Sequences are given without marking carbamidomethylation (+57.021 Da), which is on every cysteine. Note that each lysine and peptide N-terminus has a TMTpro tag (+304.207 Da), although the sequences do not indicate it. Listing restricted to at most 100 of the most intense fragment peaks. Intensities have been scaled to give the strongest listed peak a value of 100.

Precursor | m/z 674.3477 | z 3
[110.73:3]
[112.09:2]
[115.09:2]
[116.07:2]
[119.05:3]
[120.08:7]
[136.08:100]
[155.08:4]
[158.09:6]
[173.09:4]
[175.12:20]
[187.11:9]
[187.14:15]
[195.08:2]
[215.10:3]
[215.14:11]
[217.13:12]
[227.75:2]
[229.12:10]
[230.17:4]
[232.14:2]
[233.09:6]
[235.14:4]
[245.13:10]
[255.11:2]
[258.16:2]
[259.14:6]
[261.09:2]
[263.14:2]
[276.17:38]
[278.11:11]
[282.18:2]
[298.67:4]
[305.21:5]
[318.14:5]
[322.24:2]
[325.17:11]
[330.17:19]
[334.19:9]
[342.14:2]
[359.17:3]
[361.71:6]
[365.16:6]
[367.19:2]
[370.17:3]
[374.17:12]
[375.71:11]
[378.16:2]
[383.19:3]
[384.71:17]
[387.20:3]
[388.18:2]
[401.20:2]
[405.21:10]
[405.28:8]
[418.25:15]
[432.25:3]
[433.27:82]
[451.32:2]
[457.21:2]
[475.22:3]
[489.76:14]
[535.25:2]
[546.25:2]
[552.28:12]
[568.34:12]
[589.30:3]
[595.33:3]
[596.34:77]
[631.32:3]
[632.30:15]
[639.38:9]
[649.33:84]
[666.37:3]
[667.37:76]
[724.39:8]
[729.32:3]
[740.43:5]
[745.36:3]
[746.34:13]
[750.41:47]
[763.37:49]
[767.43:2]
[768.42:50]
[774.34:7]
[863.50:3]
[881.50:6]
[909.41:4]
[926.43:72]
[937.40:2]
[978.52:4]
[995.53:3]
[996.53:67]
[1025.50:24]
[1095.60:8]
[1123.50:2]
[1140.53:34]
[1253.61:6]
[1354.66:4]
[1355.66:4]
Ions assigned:
136.08: imm Y
649.33: y5
433.27: b1
596.34: b2
667.37: b3
926.43: y7
996.53: b6
768.42: b4
763.37: y6
750.41: b4-H2O
276.17: y2
1140.53: y9
1025.50: y8
175.12: y1
330.17: TLD internal
187.14: TL-CO internal
632.30: y5-NH3
746.34: y6-NH3
217.13: PF-CO internal
374.17: PFE internal
552.28: y4
568.34: a2
325.17: y5 2+
215.14: TL internal
278.11: YN internal
245.13: PF internal
405.21: y3
229.12: LD internal
187.11: DV-CO internal
639.38: a3
1095.60: b7
405.28: a1
120.08: imm F
1253.61: y10
158.09: y1-NH3
259.14: y2-NH3
881.50: b5
305.21: cleaved tag
740.43: a4
173.09: AT internal
155.08: AT-H2O internal
235.14: VY-CO internal
978.52: b6-H2O
1355.66: y11 isotope
1354.66: y11
909.41: y7-NH3
863.50: b5-H2O
631.32: y5-H2O
359.17: NPF internal
475.22: PFET internal
215.10: DV internal
745.36: y6-H2O
387.20: y3-H2O
112.09: imm R-NH3
1123.50: y9-NH3
258.16: y2-H2O
263.14: VY internal
401.20: ATLD internal
535.25: y4-NH3
388.18: y3-NH3
378.16: DVY internal
Sequence: QYATLDVYNPFETR (almost certain, 99%)
Elemental formula: C86[13C]7H138N20[15N]2O28
Monoisotopic mass: 2020.0226 Da
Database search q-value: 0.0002
Protein match: Secretory carrier-associated membrane protein 3 (SCAMP3, O14828)
Protein positions: 34-47
Taxon: Homo sapiens
Neutral mass: 2020.021 Da
Order not fixed by the main ion series: none

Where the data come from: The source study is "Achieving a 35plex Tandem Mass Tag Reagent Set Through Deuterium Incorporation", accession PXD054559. Species sampled: Homo sapiens. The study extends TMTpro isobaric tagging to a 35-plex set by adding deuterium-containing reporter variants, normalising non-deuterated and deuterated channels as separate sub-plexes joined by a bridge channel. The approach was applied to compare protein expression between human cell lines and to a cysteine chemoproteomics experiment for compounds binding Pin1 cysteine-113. Sample details: material: cells. Digestion: trypsin. Fragmented by HCD.